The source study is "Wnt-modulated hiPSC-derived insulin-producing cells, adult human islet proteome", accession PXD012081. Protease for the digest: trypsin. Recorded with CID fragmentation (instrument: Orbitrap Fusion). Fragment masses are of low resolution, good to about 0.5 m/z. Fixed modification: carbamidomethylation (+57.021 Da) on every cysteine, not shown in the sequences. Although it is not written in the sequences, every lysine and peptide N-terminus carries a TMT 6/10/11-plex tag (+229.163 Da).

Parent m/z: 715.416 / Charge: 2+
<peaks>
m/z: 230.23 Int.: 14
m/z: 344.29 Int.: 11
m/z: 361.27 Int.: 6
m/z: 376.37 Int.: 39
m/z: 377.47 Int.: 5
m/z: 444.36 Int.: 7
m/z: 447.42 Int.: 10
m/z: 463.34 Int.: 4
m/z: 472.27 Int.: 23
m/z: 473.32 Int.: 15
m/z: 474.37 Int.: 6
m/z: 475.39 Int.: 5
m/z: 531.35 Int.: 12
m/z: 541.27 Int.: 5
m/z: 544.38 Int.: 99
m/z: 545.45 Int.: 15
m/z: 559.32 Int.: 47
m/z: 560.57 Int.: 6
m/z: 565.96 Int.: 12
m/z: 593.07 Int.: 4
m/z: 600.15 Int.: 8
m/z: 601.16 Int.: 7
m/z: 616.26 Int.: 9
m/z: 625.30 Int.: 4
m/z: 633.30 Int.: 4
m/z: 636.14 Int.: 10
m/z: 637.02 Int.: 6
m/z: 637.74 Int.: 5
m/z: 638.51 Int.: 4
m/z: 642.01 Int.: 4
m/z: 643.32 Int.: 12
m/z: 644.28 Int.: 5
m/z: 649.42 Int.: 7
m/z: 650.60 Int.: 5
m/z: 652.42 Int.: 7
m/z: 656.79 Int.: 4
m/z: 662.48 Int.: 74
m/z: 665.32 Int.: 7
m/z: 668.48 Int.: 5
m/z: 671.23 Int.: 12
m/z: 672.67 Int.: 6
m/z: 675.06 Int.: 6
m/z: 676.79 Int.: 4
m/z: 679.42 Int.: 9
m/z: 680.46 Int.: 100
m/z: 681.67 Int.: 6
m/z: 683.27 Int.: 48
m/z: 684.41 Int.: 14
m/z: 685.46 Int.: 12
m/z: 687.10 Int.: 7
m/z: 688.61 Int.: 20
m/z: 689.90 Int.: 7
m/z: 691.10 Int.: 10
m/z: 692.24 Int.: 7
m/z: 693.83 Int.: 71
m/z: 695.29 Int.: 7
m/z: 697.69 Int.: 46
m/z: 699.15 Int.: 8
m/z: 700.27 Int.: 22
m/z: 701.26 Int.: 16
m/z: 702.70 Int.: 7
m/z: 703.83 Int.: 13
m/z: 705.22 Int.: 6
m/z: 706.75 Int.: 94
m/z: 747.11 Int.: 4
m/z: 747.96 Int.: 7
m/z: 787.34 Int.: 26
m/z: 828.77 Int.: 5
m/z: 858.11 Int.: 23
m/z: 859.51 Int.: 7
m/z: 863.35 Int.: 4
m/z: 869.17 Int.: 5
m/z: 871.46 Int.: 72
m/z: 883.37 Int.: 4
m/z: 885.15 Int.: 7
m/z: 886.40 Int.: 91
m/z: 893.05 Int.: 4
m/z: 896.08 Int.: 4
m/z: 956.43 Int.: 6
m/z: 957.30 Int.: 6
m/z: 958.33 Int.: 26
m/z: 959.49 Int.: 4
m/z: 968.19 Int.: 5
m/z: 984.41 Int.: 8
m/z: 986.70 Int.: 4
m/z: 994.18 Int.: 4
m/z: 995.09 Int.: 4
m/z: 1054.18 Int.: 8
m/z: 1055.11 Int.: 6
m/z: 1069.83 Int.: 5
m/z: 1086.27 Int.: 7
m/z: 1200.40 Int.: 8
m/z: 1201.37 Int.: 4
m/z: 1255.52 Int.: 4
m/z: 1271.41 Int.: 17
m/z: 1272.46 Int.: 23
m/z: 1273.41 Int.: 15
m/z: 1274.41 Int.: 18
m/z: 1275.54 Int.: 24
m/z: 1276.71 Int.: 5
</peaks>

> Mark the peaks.
376.37	y1
447.42	y2
544.38	y3
643.32	y4
871.46	y6
344.29	b1
472.27	b2
559.32	b3
787.34	b5
886.40	b6
541.27	b3-H2O
531.35	a3
706.75	precursor-H2O++
377.47	y1 13C
545.45	y3 13C
644.28	y4 13C

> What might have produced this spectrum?
NQSPMVPAK
Chance of being right: 0.99
Runners-up: nothing close

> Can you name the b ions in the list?
b1, b2, b3, b5 and b6.